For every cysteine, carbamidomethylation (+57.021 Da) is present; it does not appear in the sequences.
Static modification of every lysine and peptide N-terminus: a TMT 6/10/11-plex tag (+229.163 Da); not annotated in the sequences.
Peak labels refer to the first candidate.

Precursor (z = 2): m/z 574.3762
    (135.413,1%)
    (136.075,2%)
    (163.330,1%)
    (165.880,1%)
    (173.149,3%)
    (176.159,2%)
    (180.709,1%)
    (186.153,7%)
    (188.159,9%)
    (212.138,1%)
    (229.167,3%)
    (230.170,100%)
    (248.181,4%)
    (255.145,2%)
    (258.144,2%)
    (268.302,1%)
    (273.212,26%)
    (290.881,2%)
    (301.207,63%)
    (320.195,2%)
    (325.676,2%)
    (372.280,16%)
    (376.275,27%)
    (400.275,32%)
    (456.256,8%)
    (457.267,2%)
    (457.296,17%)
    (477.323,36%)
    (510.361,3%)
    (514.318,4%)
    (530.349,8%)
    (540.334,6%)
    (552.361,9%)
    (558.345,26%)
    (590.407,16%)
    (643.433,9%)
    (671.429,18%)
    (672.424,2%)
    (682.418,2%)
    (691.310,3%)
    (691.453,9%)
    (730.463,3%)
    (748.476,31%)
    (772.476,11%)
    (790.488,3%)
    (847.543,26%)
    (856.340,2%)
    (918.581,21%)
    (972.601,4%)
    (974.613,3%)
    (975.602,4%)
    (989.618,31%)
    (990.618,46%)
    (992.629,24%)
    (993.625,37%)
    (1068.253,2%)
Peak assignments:
y1: 376.275
y2: 477.323
y3: 590.407
y4: 691.453
y5: 748.476
y6: 847.543
b1: 301.207
b2: 400.275
b3: 457.296
b4: 558.345
b5: 671.429
b6: 772.476
y5-H2O: 730.463
b4-H2O: 540.334
a1: 273.212
a2: 372.280
a4: 530.349
a5: 643.433
internal VGT: 258.144
whole tag: 230.170
Matches:
1. AVGTITK, almost certain, 99%
Calculated monoisotopic mass: 1146.7378 Da
Precursor error: +0.0 ppm
Share of listed intensity explained: 65%
Cleavages seen: 6 of 6
Protein: GTP-binding protein 1 (GTPBP1, O00178)
Location: 566-572
Neutral mass: 1146.738 Da
Order taken from the database: none

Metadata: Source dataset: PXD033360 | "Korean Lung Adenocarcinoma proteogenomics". Sample source (organism): Homo sapiens. The sample: material: lung tissue; clinical group: never-smoker lung adenocarcinoma without EGFR or ALK alteration; extract: tryptic peptides, high-pH reversed-phase fraction, global proteome; fraction: 15. Enzymatic digestion was performed using trypsin. Peptides were fragmented with HCD and the spectra were recorded on Q Exactive.